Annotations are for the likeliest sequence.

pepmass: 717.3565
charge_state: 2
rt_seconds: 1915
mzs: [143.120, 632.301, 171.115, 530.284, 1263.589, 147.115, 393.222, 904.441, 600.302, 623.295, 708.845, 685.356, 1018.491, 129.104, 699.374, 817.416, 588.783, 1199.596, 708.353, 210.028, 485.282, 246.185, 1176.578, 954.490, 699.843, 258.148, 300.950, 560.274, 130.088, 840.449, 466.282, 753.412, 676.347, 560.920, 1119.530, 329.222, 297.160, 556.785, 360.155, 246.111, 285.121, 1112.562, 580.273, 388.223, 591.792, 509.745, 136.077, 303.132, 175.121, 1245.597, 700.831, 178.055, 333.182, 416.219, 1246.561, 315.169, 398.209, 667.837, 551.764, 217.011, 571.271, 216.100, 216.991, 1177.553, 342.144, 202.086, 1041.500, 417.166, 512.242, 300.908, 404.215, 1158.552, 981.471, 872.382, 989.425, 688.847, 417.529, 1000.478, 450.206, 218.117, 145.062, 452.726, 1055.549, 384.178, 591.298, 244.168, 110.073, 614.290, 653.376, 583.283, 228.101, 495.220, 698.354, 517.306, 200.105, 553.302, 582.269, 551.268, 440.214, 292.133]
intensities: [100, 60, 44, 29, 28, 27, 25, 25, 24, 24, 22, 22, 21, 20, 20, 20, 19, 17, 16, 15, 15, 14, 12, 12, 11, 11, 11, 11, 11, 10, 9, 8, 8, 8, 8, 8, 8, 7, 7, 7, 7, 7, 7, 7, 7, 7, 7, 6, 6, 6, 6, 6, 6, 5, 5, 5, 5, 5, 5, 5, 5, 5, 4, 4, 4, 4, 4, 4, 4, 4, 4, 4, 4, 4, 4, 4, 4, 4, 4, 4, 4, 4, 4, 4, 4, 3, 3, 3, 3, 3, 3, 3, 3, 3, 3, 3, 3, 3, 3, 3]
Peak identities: [(147.115, "y1+"), (246.185, "y2+"), (393.222, "y3+"), (530.284, "y4+"), (817.416, "y6+"), (904.441, "y7+"), (452.726, "y7++"), (1018.491, "y8+"), (509.745, "y8++"), (1119.530, "y9+"), (560.274, "y9++"), (1176.578, "y10+"), (588.783, "y10++"), (1263.589, "y11+"), (632.301, "y11++"), (688.847, "y12++"), (171.115, "b2+"), (258.148, "b3+"), (315.169, "b4+"), (416.219, "b5+"), (1041.500, "b10+"), (129.104, "y1-H2O+"), (130.088, "y1-NH3+"), (329.222, "y3-CH4SO+"), (466.282, "y4-CH4SO+"), (753.412, "y6-CH4SO+"), (840.449, "y7-CH4SO+"), (954.490, "y8-CH4SO+"), (1000.478, "y8-H2O+"), (551.268, "y9-H2O++"), (551.764, "y9-NH3++"), (1112.562, "y10-CH4SO+"), (1158.552, "y10-H2O+"), (556.785, "y10-CH4SO++"), (580.273, "y10-NH3++"), (1199.596, "y11-CH4SO+"), (1245.597, "y11-H2O+"), (1246.561, "y11-NH3+"), (600.302, "y11-CH4SO++"), (623.295, "y11-H2O++"), (297.160, "b4-H2O+"), (398.209, "b5-H2O+"), (512.242, "b10-H2O++"), (143.120, "a2+"), (388.223, "a5+"), (685.356, "precursor-CH4SO++"), (708.353, "precursor-H2O++"), (708.845, "precursor-NH3++"), (145.062, "internal SG"), (202.086, "internal NS"), (216.100, "internal TN"), (228.101, "internal SGT-H2O"), (246.111, "internal SGT"), (285.121, "internal TNS-H2O"), (303.132, "internal TNS"), (360.155, "internal SGTN"), (110.073, "immonium H")]
Possible peptides: {"GISGTNSTWHM[+15.9949]VK": "confident, 99%"}
Mass error: +15.0 ppm
Share of listed intensity explained: 77%
Bonds covered: 11 of 12
Precursor neutral mass: 1432.698 Da
Residues whose order the peaks leave open: T8-W9

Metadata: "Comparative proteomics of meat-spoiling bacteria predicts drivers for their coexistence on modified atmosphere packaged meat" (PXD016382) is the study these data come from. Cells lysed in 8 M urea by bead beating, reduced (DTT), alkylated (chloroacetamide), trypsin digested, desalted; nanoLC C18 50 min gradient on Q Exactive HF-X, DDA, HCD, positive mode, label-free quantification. The peptides result from digestion with trypsin. For these measurements the instrument was Q Exactive HF-X and fragmentation was done by HCD.